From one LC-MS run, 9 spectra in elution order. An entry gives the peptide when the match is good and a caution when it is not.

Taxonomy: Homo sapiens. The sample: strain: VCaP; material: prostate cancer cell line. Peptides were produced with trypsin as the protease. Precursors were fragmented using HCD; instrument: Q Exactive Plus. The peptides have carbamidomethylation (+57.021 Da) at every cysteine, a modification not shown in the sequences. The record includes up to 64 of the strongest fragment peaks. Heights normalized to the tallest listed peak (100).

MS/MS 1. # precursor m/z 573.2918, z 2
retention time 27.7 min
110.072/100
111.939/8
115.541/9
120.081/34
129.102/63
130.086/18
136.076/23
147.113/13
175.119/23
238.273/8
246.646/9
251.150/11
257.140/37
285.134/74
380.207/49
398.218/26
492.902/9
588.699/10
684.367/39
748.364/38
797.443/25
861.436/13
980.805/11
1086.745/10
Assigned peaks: y1 147.113, y7 748.364, b2 285.134, b3 398.218, y1-H2O 129.102, y1-NH3 130.086, y7-CH4SO 684.367, b3-H2O 380.207, a2 257.140, imm. H 110.072, imm. F 120.081
Best match: HFIPQM[+15.9949]TAGK
How sure: medium

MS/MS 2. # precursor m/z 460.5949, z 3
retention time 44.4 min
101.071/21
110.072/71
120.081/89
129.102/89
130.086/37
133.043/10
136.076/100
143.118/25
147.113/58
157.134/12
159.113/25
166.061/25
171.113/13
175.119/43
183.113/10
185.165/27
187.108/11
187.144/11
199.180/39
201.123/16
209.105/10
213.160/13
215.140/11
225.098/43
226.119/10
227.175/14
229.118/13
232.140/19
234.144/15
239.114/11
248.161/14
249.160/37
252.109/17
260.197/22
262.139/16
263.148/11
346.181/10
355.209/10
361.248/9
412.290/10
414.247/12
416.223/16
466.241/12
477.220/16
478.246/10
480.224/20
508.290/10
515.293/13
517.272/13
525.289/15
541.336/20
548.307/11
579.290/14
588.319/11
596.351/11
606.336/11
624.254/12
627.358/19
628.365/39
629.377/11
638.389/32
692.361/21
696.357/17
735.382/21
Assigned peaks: no ion series assigned
Best match: none found

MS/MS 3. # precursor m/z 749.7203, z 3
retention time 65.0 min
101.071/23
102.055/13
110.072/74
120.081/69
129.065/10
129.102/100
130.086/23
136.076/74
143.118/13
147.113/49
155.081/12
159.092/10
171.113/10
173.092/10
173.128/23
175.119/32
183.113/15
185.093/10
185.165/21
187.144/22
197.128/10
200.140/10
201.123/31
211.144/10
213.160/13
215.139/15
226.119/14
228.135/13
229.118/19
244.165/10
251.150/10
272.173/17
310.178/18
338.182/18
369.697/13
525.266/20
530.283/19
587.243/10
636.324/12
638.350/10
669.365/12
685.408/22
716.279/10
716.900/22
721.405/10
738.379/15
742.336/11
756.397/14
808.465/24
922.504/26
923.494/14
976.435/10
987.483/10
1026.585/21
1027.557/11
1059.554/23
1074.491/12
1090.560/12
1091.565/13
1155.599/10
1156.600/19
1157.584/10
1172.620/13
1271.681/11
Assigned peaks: no ion series assigned
Best match: unidentified

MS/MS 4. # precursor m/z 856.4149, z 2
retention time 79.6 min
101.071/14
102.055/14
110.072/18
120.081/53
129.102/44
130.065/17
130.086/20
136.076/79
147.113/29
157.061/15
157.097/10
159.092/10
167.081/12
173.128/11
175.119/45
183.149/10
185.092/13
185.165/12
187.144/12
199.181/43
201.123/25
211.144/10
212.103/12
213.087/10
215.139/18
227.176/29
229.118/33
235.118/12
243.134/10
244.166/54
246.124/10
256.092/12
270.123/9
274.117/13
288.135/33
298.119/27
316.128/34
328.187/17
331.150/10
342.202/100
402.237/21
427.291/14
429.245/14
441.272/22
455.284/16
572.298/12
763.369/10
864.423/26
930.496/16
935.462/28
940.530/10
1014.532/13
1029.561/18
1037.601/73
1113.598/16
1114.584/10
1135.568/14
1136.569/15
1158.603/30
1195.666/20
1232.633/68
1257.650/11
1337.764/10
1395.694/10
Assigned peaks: no ion series assigned
Best match: unidentified

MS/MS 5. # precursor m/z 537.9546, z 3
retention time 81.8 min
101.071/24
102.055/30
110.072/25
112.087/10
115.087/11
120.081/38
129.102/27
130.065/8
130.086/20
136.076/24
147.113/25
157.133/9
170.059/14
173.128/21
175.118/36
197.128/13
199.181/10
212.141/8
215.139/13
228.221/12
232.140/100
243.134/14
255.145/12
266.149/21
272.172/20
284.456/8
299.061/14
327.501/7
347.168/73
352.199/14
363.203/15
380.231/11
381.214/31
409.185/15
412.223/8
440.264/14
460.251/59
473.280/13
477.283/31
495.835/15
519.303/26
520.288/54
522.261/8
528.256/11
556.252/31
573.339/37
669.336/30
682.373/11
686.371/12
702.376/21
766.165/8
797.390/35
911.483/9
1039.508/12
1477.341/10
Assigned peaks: no ion series assigned
Best match: no confident match

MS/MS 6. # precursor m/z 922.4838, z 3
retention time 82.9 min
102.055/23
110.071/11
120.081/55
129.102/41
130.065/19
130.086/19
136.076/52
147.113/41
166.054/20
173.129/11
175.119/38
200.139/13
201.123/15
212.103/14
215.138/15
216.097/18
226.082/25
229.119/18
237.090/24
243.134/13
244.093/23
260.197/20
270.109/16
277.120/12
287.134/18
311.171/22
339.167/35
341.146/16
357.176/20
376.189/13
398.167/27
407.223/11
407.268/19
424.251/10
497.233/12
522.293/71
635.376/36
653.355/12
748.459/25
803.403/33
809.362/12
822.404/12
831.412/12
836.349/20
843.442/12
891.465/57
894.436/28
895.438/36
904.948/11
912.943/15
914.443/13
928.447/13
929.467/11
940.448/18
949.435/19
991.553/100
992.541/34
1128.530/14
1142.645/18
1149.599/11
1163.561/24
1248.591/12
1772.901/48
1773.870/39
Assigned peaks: no ion series assigned
Best match: unidentified

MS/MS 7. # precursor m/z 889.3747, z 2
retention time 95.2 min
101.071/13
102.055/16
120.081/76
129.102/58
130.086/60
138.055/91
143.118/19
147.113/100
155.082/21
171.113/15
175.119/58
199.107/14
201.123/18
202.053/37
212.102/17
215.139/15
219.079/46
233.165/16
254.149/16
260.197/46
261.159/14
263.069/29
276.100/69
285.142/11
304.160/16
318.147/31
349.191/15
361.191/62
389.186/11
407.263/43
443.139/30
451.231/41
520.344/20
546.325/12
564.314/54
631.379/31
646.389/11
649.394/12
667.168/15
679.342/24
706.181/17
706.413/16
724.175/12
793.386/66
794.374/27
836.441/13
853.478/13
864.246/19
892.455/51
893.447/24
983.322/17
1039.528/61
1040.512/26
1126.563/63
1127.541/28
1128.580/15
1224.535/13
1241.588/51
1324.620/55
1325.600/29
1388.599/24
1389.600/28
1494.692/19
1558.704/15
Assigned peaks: no ion series assigned
Best match: no confident match

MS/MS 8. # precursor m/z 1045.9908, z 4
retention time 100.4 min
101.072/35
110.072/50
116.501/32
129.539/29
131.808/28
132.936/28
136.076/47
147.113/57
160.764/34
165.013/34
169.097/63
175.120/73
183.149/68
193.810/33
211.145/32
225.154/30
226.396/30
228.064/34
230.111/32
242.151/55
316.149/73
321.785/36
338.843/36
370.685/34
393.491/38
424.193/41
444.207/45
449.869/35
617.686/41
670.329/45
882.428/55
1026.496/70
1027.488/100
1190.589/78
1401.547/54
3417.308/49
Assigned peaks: no ion series assigned
Best match: unidentified

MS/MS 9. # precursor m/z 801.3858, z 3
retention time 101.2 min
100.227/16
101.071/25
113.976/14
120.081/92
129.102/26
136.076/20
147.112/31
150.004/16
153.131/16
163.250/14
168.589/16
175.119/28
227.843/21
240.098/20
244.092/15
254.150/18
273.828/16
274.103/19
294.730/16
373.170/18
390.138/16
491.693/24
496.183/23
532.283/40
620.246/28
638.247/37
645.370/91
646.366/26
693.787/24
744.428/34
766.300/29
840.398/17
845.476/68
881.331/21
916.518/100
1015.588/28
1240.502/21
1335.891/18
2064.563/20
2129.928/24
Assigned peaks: no ion series assigned
Best match: unidentified